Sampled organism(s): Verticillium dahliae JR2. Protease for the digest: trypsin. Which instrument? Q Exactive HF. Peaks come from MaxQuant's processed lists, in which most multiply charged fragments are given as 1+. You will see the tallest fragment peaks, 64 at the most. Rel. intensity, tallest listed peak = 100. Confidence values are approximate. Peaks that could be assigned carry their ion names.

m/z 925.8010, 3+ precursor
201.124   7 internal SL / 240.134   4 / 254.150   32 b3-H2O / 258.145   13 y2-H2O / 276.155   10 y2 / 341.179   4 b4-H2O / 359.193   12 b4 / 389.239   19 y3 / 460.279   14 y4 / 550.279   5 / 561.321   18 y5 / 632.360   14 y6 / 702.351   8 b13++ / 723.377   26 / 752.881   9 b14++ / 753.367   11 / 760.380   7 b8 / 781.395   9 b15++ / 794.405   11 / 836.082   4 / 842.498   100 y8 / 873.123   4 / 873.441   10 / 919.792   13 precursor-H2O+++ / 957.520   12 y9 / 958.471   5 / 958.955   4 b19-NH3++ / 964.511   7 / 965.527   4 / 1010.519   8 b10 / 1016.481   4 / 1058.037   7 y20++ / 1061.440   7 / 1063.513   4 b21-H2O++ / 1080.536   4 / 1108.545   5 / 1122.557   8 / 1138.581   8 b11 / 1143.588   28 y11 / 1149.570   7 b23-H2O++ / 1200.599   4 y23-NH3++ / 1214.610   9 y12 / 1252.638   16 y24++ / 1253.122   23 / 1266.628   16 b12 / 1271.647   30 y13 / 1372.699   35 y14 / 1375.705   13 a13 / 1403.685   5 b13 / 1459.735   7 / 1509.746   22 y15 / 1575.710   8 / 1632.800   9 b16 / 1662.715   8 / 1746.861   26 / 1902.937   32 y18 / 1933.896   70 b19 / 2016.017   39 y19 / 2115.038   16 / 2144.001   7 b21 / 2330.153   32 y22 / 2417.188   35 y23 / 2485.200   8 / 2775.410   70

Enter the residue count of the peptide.
Peptide length = 27 residues.

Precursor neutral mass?
The neutral mass is 2774.381 Da, from (m/z − 1.00728) × 3.

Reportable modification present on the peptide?
No, none.

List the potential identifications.
ASLSSSQVLHQQHTGAGEDPLATALEK
Estimated confidence: very high

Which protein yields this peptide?
BAR domain-containing protein (BJF96_g115, A0AA44WTI0), residues 131 to 157 (other genes whose proteins hold it: 1).

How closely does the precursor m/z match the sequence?
The m/z should be 925.8018 in theory, so the error is -0.8 ppm.

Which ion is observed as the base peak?
m/z 842.498, ion y8, the last 8 residues (PLATALEK), charge 1+.

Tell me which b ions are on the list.
b4, b8, b10, b11, b12, b13, b14, b15, b16, b19 and b21.